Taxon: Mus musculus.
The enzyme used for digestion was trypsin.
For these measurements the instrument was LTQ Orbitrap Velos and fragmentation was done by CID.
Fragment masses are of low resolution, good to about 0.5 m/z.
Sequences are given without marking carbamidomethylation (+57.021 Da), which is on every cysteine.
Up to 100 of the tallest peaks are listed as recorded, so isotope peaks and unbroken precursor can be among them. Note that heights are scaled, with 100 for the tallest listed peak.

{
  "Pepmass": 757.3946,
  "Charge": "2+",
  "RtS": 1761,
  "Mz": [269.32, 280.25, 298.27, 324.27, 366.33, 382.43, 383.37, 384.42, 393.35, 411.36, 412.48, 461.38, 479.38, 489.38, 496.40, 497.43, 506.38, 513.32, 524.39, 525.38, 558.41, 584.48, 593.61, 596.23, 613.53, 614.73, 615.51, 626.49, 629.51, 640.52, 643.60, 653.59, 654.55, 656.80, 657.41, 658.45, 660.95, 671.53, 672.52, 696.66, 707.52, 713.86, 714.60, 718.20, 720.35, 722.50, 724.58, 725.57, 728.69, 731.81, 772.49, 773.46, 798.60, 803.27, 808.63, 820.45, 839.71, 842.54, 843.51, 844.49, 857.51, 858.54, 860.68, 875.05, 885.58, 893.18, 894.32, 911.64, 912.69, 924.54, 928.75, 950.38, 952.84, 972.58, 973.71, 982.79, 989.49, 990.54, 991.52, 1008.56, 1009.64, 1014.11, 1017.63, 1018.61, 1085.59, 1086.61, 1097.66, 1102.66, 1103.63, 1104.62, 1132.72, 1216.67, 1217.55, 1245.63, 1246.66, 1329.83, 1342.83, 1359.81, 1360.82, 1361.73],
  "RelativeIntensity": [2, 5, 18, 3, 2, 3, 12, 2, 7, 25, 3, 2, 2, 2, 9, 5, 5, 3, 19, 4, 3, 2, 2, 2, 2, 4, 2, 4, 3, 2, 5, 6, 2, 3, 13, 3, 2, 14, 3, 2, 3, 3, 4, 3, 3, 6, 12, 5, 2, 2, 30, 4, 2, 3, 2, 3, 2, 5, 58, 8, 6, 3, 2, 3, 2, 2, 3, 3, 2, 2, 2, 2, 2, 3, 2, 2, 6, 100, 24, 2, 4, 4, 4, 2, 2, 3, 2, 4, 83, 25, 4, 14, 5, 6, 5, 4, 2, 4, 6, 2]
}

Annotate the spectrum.
y2 = 269.32, b3-H2O = 280.25, b3 = 298.27, y3 = 382.43, a4 = 383.37, b4-H2O = 393.35, b4 = 411.36, b4 iso1 = 412.48, y4-H2O = 479.38, a5 = 496.40, b5-H2O = 506.38, b5 = 524.39, b5 iso1 = 525.38, b6-H2O = 653.59, b6-H2O iso1 = 654.55, y5 = 657.41, y5 iso1 = 658.45, b6 = 671.53, b6 iso1 = 672.52, b7-H2O = 724.58, b7-H2O iso1 = 725.57, y6 = 772.49, y6 iso1 = 773.46, y7 = 843.51, y7 iso1 = 844.49, b8 = 857.51, b8 iso1 = 858.54, y8-H2O = 972.58, y8 = 990.54, y8 iso1 = 991.52, b9 = 1017.63, b9 iso1 = 1018.61, y9-H2O = 1085.59, y9-NH3 = 1086.61, y9 = 1103.63, y9 iso1 = 1104.62, b10 = 1132.72, y10 = 1216.67, y10 iso1 = 1217.55, b11 = 1245.63, b11 iso1 = 1246.66, y11 = 1329.83, b12 = 1359.81

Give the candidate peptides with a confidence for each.
SPLIIFADCDLNK[Label:13C(6)15N(2)]
Conf.: near certain, 99%
Competing matches: none in contention

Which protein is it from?
Cytosolic 10-formyltetrahydrofolate dehydrogenase (Aldh1l1, Q8R0Y6), residues 678 to 690.

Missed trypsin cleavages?
None were missed.

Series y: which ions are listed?
y2, y3, y5, y6, y7, y8, y9, y10 and y11.

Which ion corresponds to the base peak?
mz=990.54; ion=y8; description=the last 8 residues (FADCDLNK), charge 1+